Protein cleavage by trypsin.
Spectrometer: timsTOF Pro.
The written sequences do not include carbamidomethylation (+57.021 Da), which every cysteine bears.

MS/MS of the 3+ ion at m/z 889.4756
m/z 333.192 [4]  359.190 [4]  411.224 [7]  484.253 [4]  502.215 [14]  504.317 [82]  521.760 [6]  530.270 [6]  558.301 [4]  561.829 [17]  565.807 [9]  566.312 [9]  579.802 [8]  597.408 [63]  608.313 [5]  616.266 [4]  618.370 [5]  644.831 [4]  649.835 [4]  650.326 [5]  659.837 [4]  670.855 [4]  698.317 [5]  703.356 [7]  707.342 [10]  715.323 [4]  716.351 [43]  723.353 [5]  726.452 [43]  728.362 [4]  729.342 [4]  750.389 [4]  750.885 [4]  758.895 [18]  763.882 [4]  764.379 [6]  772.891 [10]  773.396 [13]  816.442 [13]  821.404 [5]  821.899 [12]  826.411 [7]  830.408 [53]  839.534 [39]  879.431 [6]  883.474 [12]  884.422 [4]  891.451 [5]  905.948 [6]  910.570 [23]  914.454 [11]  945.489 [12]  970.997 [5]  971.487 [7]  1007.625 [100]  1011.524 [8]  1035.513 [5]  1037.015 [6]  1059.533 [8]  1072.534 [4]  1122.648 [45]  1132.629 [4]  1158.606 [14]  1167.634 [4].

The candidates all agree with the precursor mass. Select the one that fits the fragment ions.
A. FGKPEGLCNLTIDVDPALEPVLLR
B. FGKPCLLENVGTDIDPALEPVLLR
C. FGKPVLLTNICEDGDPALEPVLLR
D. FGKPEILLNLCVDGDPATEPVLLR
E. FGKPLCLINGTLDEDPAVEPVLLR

Answer: B
Ion types: b and y; matched: 16 for A, 25 for B, 16 for C, 7 for D and 8 for E.

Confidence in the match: 99%
Interpreted peaks:
- b3, 333.192
- int(PALE), 411.224
- y9(2+), 504.317
- b9-17(2+), 521.760
- b9(2+), 530.270
- y10(2+), 561.829
- b10(2+), 579.802
- y5, 597.408
- b11(2+), 608.313
- y11(2+), 618.370
- b12-18(2+), 649.835
- b12-17(2+), 650.326
- b6, 703.356
- b13-18(2+), 707.342
- b13(2+), 716.351
- y6, 726.452
- b14-18(2+), 763.882
- b14-17(2+), 764.379
- b14(2+), 772.891
- b14(2+)+i, 773.396
- b7, 816.442
- b15-18(2+), 821.404
- b15-17(2+), 821.899
- b15(2+), 830.408
- y7, 839.534
- precursor-18(3+), 883.474
- b17-17(2+), 905.948
- y8, 910.570
- b17(2+), 914.454
- b8, 945.489
- b18(2+), 970.997
- y9, 1007.625
- b19(2+), 1035.513
- b9, 1059.533
- y10, 1122.648
- b10, 1158.606
- y21(2+), 1167.634